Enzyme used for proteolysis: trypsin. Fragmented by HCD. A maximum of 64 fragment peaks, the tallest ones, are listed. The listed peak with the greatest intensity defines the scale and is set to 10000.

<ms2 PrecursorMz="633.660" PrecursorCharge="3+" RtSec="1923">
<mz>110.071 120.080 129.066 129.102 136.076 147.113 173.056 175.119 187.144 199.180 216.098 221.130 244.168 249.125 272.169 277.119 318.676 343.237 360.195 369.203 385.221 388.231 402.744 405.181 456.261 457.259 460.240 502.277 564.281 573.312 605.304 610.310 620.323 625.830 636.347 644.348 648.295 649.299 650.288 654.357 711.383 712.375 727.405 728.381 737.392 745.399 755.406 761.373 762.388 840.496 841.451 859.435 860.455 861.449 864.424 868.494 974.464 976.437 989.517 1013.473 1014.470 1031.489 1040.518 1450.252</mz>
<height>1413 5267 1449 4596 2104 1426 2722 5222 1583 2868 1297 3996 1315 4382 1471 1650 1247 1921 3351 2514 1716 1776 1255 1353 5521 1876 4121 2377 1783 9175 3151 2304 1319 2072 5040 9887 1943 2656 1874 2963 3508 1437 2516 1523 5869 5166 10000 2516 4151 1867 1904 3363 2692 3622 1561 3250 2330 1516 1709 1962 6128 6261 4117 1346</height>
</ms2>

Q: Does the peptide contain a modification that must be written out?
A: No reportable modification.

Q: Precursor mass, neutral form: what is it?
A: The expression (m/z − 1.00728) × 3 evaluates to 1897.958 Da.

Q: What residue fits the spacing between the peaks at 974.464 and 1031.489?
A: Observed difference: 57.025. Matching residue: glycine (G). Residue mass: 57.021.

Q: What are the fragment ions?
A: 120.080 -> b2-NH3^2+ | 173.056 -> internal GD | 175.119 -> y1 | 216.098 -> internal NT | 318.676 -> b6-H2O^2+ | 369.203 -> b7-H2O^2+ | 385.221 -> b3 | 388.231 -> y3 | 456.261 -> b4 | 502.277 -> y4 | 564.281 -> y11-NH3^2+ | 573.312 -> y5 | 636.347 -> b6-H2O | 644.348 -> y6 | 654.357 -> b6 | 728.381 -> y7-NH3 | 737.392 -> b7-H2O | 745.399 -> y7 | 755.406 -> b7 | 840.496 -> a8 | 859.435 -> y8 | 868.494 -> b8 | 974.464 -> y9 | 1013.473 -> y10-H2O | 1014.470 -> y10-NH3 | 1031.489 -> y10

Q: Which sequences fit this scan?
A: RVEAPTTLGDNTAANNVR
Certainty: very high

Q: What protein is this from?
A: Vitelline membrane outer layer protein 1 homolog (VMO1, Q7Z5L0), residues 126 to 143.

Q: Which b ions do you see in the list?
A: b3, b4, b6, b7 and b8.